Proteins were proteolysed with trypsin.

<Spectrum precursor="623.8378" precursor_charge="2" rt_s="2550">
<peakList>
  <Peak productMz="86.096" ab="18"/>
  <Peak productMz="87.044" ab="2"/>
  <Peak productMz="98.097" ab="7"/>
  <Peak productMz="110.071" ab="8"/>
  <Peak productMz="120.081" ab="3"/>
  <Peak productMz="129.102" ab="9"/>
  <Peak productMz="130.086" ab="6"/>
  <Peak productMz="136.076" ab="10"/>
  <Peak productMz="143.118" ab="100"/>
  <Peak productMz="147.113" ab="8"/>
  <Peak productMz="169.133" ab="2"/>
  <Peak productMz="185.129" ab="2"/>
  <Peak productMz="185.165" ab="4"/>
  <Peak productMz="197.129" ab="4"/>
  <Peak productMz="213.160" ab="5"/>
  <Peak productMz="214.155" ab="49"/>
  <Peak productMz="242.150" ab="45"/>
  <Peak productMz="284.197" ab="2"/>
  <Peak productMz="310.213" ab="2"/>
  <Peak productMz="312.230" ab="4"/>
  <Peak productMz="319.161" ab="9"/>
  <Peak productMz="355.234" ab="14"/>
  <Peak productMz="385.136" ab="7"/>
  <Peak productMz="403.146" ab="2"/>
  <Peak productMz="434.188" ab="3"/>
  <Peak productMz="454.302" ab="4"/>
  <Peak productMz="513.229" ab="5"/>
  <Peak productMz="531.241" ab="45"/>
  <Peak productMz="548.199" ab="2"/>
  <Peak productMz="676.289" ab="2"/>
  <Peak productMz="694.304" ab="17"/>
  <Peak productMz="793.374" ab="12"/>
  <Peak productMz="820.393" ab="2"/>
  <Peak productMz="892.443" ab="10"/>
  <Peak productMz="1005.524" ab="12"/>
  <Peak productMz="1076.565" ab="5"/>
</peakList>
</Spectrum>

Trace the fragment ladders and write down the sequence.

From precursor m/z 623.8378 and charge 2+, the neutral mass comes to 1245.661 Da.

With water plus a proton (19.018) as the starting point, the y ladder from the C-terminus reads:
y1 147.113: +128.095 = K
y3 319.161: +172.048 = a gap that fits D + G (order open)
y4 434.188: +115.027 = D
y5 531.241: +97.053 = P
y6 694.304: +163.063 = Y
y7 793.374: +99.070 = V
y8 892.443: +99.069 = V
y9 1005.524: +113.081 = L/I
y10 1076.565: +71.041 = A
Gap between the last y ion and the whole peptide (MH+): 170.10 = L/I with the terminal +57.02

b series (read from the N-terminus; start 1.007, a proton):
b2 242.150: +241.143 = a gap that fits L/I + Q (order open)
b3 355.234: +113.084 = L/I
b4 454.302: +99.068 = V

So far the sequence reads [+57.0215]-LALVVYPD<gap 172.048>K, with masses in place of the unread parts. L is written for L/I.

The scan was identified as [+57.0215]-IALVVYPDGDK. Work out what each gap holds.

GD accounts for the 172.048 gap (calc. 172.048).
The whole peptide comes to 1245.661 Da, against 1245.661 measured.

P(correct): 85%
Labelled peaks:
imm(L/I) 86.096
y1-H2O+ 129.102
y1-NH3+ 130.086
imm(Y) 136.076
a1+ 143.118
y1+ 147.113
int AL 185.129
int LV-CO 185.165
int LV 213.160
a2+ 214.155
b2+ 242.150
int ALV 284.197
int LVV 312.230
y3+ 319.161
b3+ 355.234
int PDGD 385.136
y4+ 434.188
b4+ 454.302
y5-H2O+ 513.229
y5+ 531.241
y6-H2O+ 676.289
y6+ 694.304
y7+ 793.374
y8+ 892.443
y9+ 1005.524
y10+ 1076.565